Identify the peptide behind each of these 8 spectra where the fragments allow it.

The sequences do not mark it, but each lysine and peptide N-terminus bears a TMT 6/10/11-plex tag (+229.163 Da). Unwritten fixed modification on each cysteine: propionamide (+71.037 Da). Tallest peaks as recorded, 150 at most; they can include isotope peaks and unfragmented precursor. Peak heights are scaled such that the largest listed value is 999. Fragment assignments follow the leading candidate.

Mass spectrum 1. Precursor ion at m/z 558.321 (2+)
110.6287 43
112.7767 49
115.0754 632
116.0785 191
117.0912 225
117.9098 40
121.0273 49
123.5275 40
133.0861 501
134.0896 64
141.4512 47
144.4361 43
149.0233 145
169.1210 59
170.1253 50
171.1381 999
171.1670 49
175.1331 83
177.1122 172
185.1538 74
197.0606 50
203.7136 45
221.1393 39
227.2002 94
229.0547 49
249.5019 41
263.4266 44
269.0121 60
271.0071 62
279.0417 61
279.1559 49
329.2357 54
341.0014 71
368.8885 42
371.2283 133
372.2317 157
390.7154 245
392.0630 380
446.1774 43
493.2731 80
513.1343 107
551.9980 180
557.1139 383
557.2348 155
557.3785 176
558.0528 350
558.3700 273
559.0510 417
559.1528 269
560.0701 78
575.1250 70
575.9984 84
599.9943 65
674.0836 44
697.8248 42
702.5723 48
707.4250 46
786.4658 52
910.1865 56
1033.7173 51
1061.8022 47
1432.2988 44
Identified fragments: no assignments
Proposed sequence: not identified
Observed mass: 1114.627 Da

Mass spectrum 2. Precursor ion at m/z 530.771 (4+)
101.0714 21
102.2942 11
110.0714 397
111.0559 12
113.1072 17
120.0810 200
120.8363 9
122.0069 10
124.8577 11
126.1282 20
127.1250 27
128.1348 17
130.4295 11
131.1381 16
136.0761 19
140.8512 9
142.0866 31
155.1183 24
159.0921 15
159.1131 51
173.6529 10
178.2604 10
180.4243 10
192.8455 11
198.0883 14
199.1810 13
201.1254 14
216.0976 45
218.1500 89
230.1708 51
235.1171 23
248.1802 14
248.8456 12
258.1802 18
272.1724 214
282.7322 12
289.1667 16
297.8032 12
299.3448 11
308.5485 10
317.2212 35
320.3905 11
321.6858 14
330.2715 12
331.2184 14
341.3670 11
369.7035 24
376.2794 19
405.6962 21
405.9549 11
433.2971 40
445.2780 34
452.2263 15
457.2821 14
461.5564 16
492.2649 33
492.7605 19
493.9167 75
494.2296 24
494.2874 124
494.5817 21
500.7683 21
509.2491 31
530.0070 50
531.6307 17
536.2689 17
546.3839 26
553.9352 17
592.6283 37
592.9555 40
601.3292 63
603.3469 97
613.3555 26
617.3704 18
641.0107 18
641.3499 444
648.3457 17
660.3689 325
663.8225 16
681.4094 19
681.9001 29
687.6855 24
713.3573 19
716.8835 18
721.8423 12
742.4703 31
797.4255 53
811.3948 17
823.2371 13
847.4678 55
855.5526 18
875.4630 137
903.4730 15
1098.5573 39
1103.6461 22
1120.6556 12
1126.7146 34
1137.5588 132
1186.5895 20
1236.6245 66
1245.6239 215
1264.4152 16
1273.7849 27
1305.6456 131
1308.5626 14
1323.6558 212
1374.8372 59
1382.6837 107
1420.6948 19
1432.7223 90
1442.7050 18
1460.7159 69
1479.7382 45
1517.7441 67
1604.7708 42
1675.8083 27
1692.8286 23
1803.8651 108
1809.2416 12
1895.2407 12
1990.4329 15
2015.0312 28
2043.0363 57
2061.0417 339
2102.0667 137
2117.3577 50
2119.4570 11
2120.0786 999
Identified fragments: no assignments
Proposed sequence: unknown
Observed mass: 2119.055 Da

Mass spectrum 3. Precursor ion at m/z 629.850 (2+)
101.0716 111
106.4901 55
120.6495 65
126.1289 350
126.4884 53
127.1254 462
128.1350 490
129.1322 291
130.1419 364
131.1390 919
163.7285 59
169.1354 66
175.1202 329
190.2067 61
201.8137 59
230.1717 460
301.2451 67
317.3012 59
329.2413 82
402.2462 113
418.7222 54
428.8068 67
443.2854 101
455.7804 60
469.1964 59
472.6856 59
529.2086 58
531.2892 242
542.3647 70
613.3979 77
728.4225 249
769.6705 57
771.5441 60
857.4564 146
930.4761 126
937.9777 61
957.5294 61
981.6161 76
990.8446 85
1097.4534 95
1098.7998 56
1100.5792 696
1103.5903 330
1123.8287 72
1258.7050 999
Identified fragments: 175.1202 (y1 +R), 402.2462 (y3 +VQ), 531.2892 (y4 +E), 930.4761 (y8), 329.2413 (b1 +V), 443.2854 (b2 +N), 542.3647 (b3 +V), 613.3979 (b4 +A), 728.4225 (b5 +D), 857.4564 (b6 +E), 301.2451 (a1), 1258.7050 (parent), 101.0716 (Imm-Q), 230.1717 (cleaved tag), 126.1289 (reporter), 127.1254 (reporter), 128.1350 (reporter), 129.1322 (reporter), 130.1419 (reporter), 131.1390 (reporter)
Proposed sequence: VNVADEVQR, 85%; or none of these, 15%
Modified residues: only the fixed ones | Bond coverage: 7 of 8 | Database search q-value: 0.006 | Species: Mus musculus | Observed mass: 1257.685 Da | Order not shown by the fragments: V7-Q8

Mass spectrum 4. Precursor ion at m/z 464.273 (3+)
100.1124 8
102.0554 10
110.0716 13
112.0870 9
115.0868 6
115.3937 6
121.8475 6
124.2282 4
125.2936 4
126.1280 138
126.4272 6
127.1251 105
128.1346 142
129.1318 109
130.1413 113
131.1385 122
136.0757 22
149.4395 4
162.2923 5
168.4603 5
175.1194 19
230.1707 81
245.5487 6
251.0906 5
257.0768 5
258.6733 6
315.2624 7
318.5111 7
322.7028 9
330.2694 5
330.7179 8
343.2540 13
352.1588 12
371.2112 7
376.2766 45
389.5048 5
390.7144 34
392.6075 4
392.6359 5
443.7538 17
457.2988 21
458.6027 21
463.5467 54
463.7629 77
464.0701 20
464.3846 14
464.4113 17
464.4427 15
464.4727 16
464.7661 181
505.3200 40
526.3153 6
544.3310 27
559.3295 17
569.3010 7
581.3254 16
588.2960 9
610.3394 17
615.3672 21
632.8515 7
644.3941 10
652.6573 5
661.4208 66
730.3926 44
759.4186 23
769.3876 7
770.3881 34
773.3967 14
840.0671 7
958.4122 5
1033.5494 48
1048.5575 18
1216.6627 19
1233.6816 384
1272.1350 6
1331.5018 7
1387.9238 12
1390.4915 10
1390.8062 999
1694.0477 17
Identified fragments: 376.2766 (y1 +K), 505.3200 (y2 +E), 661.4208 (y3 +R), 1048.5575 (y7), 343.2540 (b1 +I), 457.2988 (b2 +N), 544.3310 (b3 +S), 615.3672 (b4 +A), 730.3926 (b5 +D), 443.7538 (b6(2+) +R), 644.3941 (y3-NH3), 322.7028 (y3-NH3(2+)), 759.4186 (y4-NH3), 526.3153 (b3-H2O), 315.2624 (a1), 458.6027 (parent-NH3(3+)), 1390.8062 (parent), 102.0554 (Imm-E), 112.0870 (Imm-R-NH3), 230.1707 (cleaved tag), 126.1280 (reporter), 127.1251 (reporter), 128.1346 (reporter), 129.1318 (reporter), 130.1413 (reporter), 131.1385 (reporter)
Proposed sequence: INSADREK, 99%
Modified residues: only the fixed ones | Bond coverage: 7 of 7 | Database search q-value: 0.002 | Species: Mus musculus | Observed mass: 1389.797 Da | Order not shown by the fragments: none

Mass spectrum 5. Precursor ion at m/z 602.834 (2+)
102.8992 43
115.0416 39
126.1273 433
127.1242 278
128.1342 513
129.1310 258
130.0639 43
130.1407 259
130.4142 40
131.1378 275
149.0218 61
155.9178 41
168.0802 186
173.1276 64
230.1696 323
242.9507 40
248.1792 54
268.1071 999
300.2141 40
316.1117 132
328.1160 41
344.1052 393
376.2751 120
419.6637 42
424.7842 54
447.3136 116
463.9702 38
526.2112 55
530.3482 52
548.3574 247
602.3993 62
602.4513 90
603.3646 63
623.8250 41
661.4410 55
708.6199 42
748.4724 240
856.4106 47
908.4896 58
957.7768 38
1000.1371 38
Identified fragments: no assignments
Proposed sequence: unassigned
Observed mass: 1203.653 Da

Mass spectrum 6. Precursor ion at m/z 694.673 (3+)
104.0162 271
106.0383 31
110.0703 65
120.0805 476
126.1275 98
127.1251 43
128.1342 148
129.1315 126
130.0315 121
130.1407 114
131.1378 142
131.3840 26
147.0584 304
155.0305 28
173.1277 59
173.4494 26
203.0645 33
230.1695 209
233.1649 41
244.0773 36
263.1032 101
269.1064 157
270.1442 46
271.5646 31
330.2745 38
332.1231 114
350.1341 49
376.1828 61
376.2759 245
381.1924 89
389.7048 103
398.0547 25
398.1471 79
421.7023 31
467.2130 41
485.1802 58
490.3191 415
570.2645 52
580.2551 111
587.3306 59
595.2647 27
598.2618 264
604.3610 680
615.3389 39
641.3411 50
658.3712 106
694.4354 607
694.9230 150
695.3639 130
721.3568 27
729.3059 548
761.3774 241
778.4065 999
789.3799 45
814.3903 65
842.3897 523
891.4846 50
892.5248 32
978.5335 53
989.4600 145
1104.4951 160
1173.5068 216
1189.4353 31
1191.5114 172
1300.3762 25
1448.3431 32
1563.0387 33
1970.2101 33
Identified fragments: no assignments
Proposed sequence: not identified
Observed mass: 2080.997 Da

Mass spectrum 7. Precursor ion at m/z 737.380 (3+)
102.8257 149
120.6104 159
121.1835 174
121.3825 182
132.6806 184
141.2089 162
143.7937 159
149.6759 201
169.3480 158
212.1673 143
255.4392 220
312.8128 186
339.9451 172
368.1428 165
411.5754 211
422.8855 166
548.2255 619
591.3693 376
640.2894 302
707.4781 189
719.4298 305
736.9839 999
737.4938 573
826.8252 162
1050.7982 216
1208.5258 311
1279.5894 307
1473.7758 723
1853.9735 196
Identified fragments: no assignments
Proposed sequence: unknown
Observed mass: 2209.118 Da

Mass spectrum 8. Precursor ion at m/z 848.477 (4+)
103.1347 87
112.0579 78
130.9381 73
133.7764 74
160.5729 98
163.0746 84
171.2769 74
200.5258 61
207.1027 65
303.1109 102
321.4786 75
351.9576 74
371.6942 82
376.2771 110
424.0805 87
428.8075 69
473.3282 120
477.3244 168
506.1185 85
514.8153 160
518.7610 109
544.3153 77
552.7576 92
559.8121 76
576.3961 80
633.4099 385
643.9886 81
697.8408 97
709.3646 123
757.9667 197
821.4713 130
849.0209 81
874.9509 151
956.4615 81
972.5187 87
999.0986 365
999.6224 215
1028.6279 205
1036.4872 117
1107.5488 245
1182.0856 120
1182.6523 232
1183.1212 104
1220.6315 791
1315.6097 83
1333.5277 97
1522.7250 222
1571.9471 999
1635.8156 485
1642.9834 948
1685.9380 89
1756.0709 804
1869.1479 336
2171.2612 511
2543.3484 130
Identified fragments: no assignments
Proposed sequence: not identified
Observed mass: 3389.879 Da

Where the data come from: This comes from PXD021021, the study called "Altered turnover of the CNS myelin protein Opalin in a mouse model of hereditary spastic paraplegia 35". The specimen is from Mus musculus. The proteins had been digested by trypsin. Spectra from LTQ Orbitrap Velos. Peaks come from MaxQuant's processed lists, in which most multiply charged fragments are given as 1+.